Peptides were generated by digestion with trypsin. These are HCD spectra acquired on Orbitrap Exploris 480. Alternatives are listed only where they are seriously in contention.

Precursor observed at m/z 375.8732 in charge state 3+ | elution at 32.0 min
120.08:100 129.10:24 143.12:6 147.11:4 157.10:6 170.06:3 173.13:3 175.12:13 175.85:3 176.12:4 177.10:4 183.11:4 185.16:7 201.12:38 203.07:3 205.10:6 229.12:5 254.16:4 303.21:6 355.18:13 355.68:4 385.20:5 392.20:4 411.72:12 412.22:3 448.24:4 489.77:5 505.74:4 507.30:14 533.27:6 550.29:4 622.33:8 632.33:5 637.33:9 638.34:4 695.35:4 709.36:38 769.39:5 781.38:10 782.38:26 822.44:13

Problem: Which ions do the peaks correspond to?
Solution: 175.12 y1; 303.21 y2; 507.30 y4; 254.16 y4(2+); 622.33 y5; 709.36 y6; 355.18 y6(2+); 822.44 y7; 411.72 y7(2+); 489.77 y9(2+); 205.10 b2; 177.10 a2; 129.10 GV-CO internal; 157.10 GV internal; 173.13 IS-CO internal; 183.11 IS-H2O internal; 201.12 IS internal; 203.07 SD internal; 120.08 imm. F

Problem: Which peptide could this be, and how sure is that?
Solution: FGVISDGFKR - secure, 99%

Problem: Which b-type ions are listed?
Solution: b2.